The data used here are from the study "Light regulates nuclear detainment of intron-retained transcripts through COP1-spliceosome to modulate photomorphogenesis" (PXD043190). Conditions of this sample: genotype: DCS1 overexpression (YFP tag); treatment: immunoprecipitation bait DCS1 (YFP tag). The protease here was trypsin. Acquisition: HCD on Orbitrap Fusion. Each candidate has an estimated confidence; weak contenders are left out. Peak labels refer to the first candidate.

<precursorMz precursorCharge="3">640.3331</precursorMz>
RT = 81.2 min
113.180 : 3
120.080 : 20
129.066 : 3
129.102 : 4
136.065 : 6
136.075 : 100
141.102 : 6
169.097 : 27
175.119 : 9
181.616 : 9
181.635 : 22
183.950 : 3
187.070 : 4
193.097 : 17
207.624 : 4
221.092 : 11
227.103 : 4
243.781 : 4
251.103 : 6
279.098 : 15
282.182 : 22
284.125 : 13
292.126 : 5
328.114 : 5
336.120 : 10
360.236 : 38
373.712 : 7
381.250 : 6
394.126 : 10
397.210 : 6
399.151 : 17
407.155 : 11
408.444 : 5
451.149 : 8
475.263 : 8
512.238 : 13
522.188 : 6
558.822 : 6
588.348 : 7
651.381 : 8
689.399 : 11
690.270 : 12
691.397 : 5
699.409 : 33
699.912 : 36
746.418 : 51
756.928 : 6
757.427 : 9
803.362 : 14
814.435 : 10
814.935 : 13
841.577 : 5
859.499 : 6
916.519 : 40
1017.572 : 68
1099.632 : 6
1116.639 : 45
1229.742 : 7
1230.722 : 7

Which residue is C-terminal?
Arginine, i.e. R.

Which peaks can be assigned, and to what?
129.07 -> b2, 136.08 -> immonium Y, 141.10 -> internal PA-CO, 169.10 -> internal PA, 175.12 -> y1, 193.10 -> internal GY-CO, 221.09 -> internal GY, 251.10 -> internal YD-CO, 279.10 -> internal YD, 282.18 -> internal PAI, 284.13 -> internal DPA, 292.13 -> b3, 328.11 -> internal DDP, 336.12 -> internal GYD, 360.24 -> y3, 373.71 -> y7²⁺, 381.25 -> internal PAIV, 394.13 -> internal YDD, 397.21 -> internal DPAI, 399.15 -> internal DDPA, 407.16 -> b4, 451.15 -> internal GYDD, 475.26 -> y4, 522.19 -> b5, 558.82 -> y11²⁺, 588.35 -> y5, 689.40 -> y6, 690.27 -> b7, 699.41 -> y14²⁺, 699.91 -> y14²⁺ isotope, 746.42 -> y7, 756.93 -> y15²⁺, 757.43 -> y15²⁺ isotope, 803.36 -> b8, 814.44 -> y16²⁺, 814.94 -> y16²⁺ isotope, 859.50 -> y8, 916.52 -> y9, 1017.57 -> y10, 1116.64 -> y11

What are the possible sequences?
AGYDDPAIVTGIGTIDGKR, probability 99%

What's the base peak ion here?
For m/z 136.075, the assignment is immonium Y: the immonium ion of tyrosine.

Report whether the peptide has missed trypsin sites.
Yes; the enzyme missed 1, after K18.

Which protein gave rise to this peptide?
Acetyl-coenzyme A carboxylase carboxyl transferase subunit alpha, chloroplastic (CAC3, Q9LD43), residues 183 to 201; number of other genes with the same peptide: 1.

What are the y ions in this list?
y1, y3, y4, y5, y6, y7, y8, y9, y10, y11, y14, y15 and y16.